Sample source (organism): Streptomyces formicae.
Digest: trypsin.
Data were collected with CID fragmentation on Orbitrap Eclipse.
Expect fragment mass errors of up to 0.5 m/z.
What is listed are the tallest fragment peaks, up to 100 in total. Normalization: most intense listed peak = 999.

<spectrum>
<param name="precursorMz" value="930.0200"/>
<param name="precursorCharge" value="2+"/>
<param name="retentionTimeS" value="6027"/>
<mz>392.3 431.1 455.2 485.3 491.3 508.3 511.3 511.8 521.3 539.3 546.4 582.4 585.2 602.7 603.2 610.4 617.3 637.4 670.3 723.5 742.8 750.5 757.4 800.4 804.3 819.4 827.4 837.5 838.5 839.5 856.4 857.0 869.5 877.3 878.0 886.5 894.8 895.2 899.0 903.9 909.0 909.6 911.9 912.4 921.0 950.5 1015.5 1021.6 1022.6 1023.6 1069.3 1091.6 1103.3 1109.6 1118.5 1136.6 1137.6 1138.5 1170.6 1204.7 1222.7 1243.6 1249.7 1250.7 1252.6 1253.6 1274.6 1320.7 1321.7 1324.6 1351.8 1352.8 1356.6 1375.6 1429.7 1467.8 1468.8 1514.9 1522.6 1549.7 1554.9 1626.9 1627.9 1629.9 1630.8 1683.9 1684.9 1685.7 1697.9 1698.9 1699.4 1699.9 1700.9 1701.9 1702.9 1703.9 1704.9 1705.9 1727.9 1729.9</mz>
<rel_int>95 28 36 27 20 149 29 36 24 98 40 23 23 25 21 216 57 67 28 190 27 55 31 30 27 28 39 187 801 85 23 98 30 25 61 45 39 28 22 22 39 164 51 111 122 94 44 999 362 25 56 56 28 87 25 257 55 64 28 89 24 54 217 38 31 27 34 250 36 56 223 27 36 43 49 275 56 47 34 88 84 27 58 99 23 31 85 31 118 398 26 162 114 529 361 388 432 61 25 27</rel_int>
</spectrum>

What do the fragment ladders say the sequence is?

Taking the precursor at m/z 930.0200 with its charge of 2+, we get a neutral mass of 1858.025 Da.

Take water plus a proton (19.018) as the start and read the y series from the C-terminus:
y? 508.3: +489.3 = a gap (could be G + K(+304.21), in either order)
y? 637.4: +129.1 = E
y? 750.5: +113.1 = L/I
y? 837.5: +87.0 = S
y? 950.5: +113.0 = L/I
y? 1021.6: +71.1 = A
y? 1136.6: +115.0 = D
y? 1249.7: +113.1 = L/I
y? 1320.7: +71.0 = A
y? 1467.8: +147.1 = F
From the end of the y ladder to the whole peptide (MH+): 391.2 = S with the terminal +304.21

b ions, from the N-terminus, starting at a proton (1.007):
b1 392.3: +391.3 = S with the terminal +304.21
b2 539.3: +147.0 = F
b3 610.4: +71.1 = A
b4 723.5: +113.1 = L/I
b5 838.5: +115.0 = D
b6 909.6: +71.1 = A
b8 1109.6: +200.0 = a gap (could be A + E, or L/I + S, or T + V, in either order)
b9 1222.7: +113.1 = L/I
b10 1351.8: +129.1 = E
b11 1514.9: +163.1 = Y
b12 1627.9: +113.0 = L/I
b13 1684.9: +57.0 = G
(MH+ - H2O) less the final b ion: 156.1 = R

The spectrum matches [TMTpro]-SFALDALSLEYLGR, whose calculated mass is 1858.016 Da. These steps cannot tell L from I.

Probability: 99%
Fragment annotation: 392.3 = b_1; 491.3 = y_4-NH3; 508.3 = y_4; 521.3 = b_2-H2O; 539.3 = b_2; 582.4 = a_3; 610.4 = b_3; 637.4 = y_5; 723.5 = b_4; 750.5 = y_6; 819.4 = y_7-H2O; 837.5 = y_7; 838.5 = b_5; 839.5 = b_5 isotope; 909.6 = b_6; 921.0 = p-H2O++; 950.5 = y_8; 1021.6 = y_9; 1091.6 = b_8-H2O; 1109.6 = b_8; 1118.5 = y_10-H2O; 1136.6 = y_10; 1137.6 = y_10 isotope; 1204.7 = b_9-H2O; 1222.7 = b_9; 1249.7 = y_11; 1250.7 = y_11 isotope; 1320.7 = y_12; 1321.7 = y_12 isotope; 1351.8 = b_10; 1352.8 = b_10 isotope; 1467.8 = y_13; 1468.8 = y_13 isotope; 1514.9 = b_11; 1627.9 = b_12; 1684.9 = b_13